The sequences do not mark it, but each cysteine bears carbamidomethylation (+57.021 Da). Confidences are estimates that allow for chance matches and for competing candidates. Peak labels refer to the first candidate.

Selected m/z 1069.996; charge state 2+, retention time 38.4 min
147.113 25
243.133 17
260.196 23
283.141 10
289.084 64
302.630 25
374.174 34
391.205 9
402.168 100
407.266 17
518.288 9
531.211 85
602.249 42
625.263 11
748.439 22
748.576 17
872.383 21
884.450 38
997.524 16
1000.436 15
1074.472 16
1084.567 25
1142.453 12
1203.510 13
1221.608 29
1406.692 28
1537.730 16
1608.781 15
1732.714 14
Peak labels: 147.113: y1, 260.196: y2, 407.266: y3, 884.450: y7, 997.524: y8, 1084.567: y9, 1221.608: y10, 1406.692: y13, 1537.730: y14, 1608.781: y15, 289.084: b2, 402.168: b3, 531.211: b4, 602.249: b5, 1142.453: b11, 1732.714: b16, 518.288: y4-NH3, 374.174: a3, 243.133: internal IE
Peptide: (+27.99)-EMIEAMGGAHSIGYEQFLK, 0.90
Monoisotopic mass: 2137.9813 Da; Explained intensity: 79%; Bonds covered: 12 of 18; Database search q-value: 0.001; Source protein: phosphatidylinositol 3-kinase (PF3D7_0515300, Q8I3V5); Observed mass: 2137.977 Da

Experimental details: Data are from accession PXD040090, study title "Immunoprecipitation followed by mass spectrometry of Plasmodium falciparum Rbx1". This sample is of Plasmodium falciparum 3D7 origin. Conditions of this sample: treatment: Myc-Trap immunoprecipitation; extract: anti-Myc immunoprecipitate eluate. Digested with trypsin. Which instrument and fragmentation? Q Exactive HF and HCD.